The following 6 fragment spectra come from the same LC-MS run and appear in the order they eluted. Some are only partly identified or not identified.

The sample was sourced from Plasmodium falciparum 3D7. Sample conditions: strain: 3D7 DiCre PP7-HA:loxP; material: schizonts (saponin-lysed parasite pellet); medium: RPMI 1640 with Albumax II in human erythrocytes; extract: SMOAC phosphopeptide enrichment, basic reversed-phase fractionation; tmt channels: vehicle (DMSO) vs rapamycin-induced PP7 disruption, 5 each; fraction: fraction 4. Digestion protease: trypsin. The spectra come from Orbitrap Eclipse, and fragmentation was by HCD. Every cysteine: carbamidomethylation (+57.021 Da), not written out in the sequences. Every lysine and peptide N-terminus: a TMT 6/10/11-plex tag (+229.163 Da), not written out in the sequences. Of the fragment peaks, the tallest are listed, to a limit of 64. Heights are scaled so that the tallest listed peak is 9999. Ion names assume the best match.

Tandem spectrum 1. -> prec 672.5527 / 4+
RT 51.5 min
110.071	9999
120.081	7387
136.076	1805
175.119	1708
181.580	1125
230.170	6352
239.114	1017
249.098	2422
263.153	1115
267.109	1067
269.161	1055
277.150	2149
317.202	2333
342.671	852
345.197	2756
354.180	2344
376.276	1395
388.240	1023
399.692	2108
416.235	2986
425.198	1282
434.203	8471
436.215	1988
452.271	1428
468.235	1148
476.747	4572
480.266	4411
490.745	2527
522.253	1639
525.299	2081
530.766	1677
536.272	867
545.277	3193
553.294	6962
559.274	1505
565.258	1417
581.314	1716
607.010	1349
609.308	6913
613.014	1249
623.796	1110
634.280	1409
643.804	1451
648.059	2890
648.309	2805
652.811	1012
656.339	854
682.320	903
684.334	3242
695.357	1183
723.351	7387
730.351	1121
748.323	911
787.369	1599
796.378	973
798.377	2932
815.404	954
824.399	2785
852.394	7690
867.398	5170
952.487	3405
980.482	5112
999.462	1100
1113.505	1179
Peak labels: 175.119 is y1 +R; 436.215 is y4 +SSS; 565.258 is y5 +E; 317.202 is b1 +S; 480.266 is b2 +Y; 609.308 is b3 +E; 723.351 is b4 +N; 852.394 is b5 +E; 999.462 is b6 +F; 1113.505 is b7 +N; 634.280 is y6-H3PO4; 748.323 is y7-H3PO4; 530.766 is y9-H3PO4(2+); 682.320 is y12-H3PO4(2+); 452.271 is a2; 581.314 is a3; 695.357 is a4; 824.399 is a5; 648.059 is parent-H3PO4(4+); 120.081 is imm F; 136.076 is imm Y; 230.170 is intact tag; 648.309 is parent-H3PO4(4+)+i
Call: SYENEFNLSTDRRNS[+79.9663]ESSSR (confidence 95%)

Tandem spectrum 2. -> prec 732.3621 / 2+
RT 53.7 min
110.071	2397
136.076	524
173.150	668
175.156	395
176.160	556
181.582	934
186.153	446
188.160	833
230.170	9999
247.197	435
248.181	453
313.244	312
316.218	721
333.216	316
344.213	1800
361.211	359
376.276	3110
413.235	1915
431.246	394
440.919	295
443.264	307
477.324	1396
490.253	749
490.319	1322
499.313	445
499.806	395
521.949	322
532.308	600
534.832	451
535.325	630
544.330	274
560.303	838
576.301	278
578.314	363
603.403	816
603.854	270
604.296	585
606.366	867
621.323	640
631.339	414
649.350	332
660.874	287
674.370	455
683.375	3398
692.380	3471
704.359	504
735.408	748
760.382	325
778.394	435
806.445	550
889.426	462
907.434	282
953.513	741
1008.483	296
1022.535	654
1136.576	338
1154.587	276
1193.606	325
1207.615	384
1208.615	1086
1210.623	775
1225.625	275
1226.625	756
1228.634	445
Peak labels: 376.276 is y1 +K; 477.324 is y2 +T; 606.366 is y3 +E; 735.408 is y4 +E; 806.445 is y5 +A; 953.513 is y6 +F; 344.213 is b1 +N; 1022.535 is y7-H3PO4; 413.235 is b2-H3PO4; 560.303 is b3-H3PO4; 631.339 is b4-H3PO4; 760.382 is b5-H3PO4; 889.426 is b6-H3PO4; 316.218 is a1; 683.375 is parent-H3PO4(2+); 230.170 is intact tag
Call: NS[+79.9663]FAEETK (confidence 99%)

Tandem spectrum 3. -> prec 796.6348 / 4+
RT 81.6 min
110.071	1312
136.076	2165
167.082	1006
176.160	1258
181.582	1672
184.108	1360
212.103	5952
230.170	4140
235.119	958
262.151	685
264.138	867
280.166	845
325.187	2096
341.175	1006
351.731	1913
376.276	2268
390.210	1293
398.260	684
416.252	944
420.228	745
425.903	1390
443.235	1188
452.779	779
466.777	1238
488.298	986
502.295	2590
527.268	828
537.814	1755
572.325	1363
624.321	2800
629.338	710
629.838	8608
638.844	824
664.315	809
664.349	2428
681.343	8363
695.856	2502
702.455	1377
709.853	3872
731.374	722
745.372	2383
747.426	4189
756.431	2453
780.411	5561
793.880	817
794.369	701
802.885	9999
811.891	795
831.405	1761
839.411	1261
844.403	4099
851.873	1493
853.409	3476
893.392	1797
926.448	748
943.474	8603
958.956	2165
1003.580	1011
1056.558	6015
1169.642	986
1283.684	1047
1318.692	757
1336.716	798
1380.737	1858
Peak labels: 262.151 is y2 +SR; 390.210 is y3 +Q; 527.268 is y4 +H; 264.138 is y4(2+); 624.321 is y5 +P; 681.343 is y6 +G; 341.175 is y6(2+); 780.411 is y7 +V; 943.474 is y8 +Y; 1056.558 is y9 +L; 1169.642 is y10 +I; 1283.684 is y11 +N; 1380.737 is y12 +P; 702.455 is b2 +KD; 351.731 is b2(2+); 416.252 is b3(2+) +E; 466.777 is b4(2+) +T; 1003.580 is b5 +A; 502.295 is b5(2+); 537.814 is b6(2+) +A; 851.873 is b11(2+); 664.315 is y6-NH3; 926.448 is y8-NH3; 572.325 is b7-H3PO4(2+); 629.838 is b8-H3PO4(2+); 709.853 is b9-H3PO4(2+); 745.372 is b10-H3PO4(2+); 802.885 is b11-H3PO4(2+); 853.409 is b12-H3PO4(2+); 893.392 is b12-H2O(2+); 958.956 is b14-H3PO4(2+); 184.108 is internal PN-CO; 212.103 is internal PN; 235.119 is internal PH; 325.187 is internal PNI; 110.071 is imm H; 136.076 is imm Y; 230.170 is intact tag
Call: KDETAAS[+79.9663]DCADTPNILYVGPHQSR (confidence 99%)

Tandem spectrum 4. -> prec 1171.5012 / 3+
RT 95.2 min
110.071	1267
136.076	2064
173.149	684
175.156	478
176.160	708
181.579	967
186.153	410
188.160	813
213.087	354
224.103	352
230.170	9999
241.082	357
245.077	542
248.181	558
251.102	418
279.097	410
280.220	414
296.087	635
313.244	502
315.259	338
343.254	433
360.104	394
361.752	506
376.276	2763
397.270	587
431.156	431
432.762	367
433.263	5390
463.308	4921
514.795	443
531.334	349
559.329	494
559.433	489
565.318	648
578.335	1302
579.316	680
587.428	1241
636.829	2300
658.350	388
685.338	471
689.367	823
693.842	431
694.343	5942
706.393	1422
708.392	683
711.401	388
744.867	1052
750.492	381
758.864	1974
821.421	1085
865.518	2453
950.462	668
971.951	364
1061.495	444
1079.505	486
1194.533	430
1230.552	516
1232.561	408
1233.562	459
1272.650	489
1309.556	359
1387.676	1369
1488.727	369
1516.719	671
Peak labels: 376.276 is y1 +K; 463.308 is y2 +S; 578.335 is y3 +D; 706.393 is y4 +Q; 821.421 is y5 +D; 950.462 is y6 +E; 1079.505 is y7 +E; 1194.533 is y8 +D; 1309.556 is y9 +D; 587.428 is b1 +K; 750.492 is b2 +Y; 865.518 is b3 +D; 433.263 is b3(2+); 514.795 is b4(2+) +Y; 579.316 is b5(2+) +E; 1272.650 is b6 +D; 636.829 is b6(2+); 1387.676 is b7 +D; 694.343 is b7(2+); 1516.719 is b8 +E; 758.864 is b8(2+); 689.367 is y4-NH3; 1061.495 is y7-H2O; 685.338 is b7-H2O(2+); 971.951 is b12-H3PO4(2+); 559.433 is a1; 1488.727 is a8; 245.077 is internal ED; 251.102 is internal YD-CO; 279.097 is internal YD; 360.104 is internal EDD; 136.076 is imm Y; 230.170 is intact tag
Call: KYDYEDDEIES[+79.9663]DYDDEEDQDSK (confidence 90%) / KYDYEDDEIESDY[+79.9663]DDEEDQDSK (confidence 5%)
Too few site-determining ions to place the modification firmly.

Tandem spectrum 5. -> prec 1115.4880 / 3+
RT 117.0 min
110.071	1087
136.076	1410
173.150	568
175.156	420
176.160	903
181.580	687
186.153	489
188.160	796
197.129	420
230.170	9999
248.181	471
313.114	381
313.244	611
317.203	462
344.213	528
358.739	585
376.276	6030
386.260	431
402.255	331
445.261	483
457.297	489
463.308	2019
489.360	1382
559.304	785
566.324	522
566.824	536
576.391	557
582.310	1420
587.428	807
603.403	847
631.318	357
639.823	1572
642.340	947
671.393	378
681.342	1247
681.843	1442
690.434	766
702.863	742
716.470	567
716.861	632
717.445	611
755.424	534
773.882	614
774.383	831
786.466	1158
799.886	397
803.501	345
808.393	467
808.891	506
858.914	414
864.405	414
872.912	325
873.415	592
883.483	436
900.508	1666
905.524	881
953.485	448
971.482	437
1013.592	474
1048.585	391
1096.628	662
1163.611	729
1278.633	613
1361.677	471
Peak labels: 376.276 is y1 +K; 463.308 is y2 +S; 576.391 is y3 +I; 690.434 is y4 +N; 905.524 is y6 +SQ; 317.203 is b1 +S; 445.261 is b2 +Q; 559.304 is b3 +N; 642.340 is b4-H3PO4; 755.424 is b5-H3PO4; 136.076 is imm Y; 230.170 is intact tag
Call: SQNT[+79.9663]LT[+79.9663]DEENYDSNYYISQNISK (confidence 20%) / SQNT[+79.9663]LTDEENYDS[+79.9663]NYYISQNISK (confidence 15%) / SQNT[+79.9663]LTDEENYDSNYY[+79.9663]ISQNISK (confidence 10%) / SQNT[+79.9663]LTDEENYDSNY[+79.9663]YISQNISK (confidence 5%)
Too few site-determining ions to place the modification firmly.

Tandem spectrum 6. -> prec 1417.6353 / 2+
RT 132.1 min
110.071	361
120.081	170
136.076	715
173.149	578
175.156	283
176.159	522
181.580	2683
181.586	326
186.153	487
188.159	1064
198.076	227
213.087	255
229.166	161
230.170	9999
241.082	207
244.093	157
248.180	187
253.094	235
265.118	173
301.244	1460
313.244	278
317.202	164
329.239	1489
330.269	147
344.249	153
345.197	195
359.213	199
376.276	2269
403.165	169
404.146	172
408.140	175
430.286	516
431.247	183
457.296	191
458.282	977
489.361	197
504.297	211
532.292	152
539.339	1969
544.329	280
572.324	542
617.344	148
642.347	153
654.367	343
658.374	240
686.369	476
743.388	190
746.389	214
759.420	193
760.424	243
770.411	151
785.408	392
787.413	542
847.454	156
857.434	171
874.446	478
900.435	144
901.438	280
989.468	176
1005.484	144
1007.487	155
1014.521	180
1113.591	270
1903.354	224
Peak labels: 376.276 is y1 +K; 539.339 is y2 +Y; 654.367 is y3 +D; 785.408 is y4 +M; 900.435 is y5 +D; 329.239 is b1 +V; 458.282 is b2 +E; 572.324 is b3 +N; 686.369 is b4 +N; 787.413 is b5 +T; 874.446 is b6 +S; 1005.484 is b7 +M; 301.244 is a1; 430.286 is a2; 544.329 is a3; 658.374 is a4; 759.420 is a5; 136.076 is imm Y; 230.170 is intact tag
Call: VENNTSMTEY[+79.9663]EDVIDMDYK (confidence 70%) / VENNTSMT[+79.9663]EYEDVIDMDYK (confidence 25%)
Too few site-determining ions to place the modification firmly.